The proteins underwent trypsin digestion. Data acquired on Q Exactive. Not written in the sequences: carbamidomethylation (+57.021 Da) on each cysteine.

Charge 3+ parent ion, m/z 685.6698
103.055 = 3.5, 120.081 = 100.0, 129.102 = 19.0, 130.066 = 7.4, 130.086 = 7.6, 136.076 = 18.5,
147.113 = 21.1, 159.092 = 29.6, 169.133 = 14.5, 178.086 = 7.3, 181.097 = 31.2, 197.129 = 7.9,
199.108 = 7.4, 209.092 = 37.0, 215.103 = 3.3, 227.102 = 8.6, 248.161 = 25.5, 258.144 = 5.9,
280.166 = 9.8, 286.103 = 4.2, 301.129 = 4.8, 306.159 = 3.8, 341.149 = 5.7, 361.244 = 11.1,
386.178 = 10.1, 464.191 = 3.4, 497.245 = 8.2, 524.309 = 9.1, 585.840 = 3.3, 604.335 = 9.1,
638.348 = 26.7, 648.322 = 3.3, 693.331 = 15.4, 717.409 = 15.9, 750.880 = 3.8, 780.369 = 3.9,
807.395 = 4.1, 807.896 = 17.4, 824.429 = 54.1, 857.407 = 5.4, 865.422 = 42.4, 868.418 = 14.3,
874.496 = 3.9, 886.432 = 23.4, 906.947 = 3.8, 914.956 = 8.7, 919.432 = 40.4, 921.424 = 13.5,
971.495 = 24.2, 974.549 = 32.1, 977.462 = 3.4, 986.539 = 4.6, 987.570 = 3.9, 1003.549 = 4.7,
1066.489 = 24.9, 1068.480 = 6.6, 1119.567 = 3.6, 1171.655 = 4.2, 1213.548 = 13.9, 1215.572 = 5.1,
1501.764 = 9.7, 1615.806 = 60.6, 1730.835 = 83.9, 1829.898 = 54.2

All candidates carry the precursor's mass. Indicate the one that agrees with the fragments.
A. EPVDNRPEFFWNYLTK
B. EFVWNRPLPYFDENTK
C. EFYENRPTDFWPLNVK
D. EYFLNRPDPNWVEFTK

A fits best. Matches among the b and y ions: 12 for A, 2 for B, 3 for C and 3 for D.

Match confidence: 99%
Fragment assignments: immonium F = 120.081 | y1-H2O = 129.102 | y1-NH3 = 130.086 | immonium Y = 136.076 | y1 = 147.113 | immonium W = 159.092 | internal PV-CO = 169.133 | internal PV = 197.129 | a2 = 199.108 | b2-H2O = 209.092 | internal VD = 215.103 | b2 = 227.102 | y2 = 248.161 | internal WN = 301.129 | y3 = 361.244 | internal DNR = 386.178 | internal WNY = 464.191 | internal NRPE = 497.245 | y4 = 524.309 | y5 = 638.348 | b6-H2O = 693.331 | y11(2+) = 750.880 | y6-NH3 = 807.395 | y12(2+) = 807.896 | y6 = 824.429 | y13(2+) = 865.422 | y14(2+) = 914.956 | b8-H2O = 919.432 | y7 = 971.495 | b9-H2O = 1066.489 | b10-H2O = 1213.548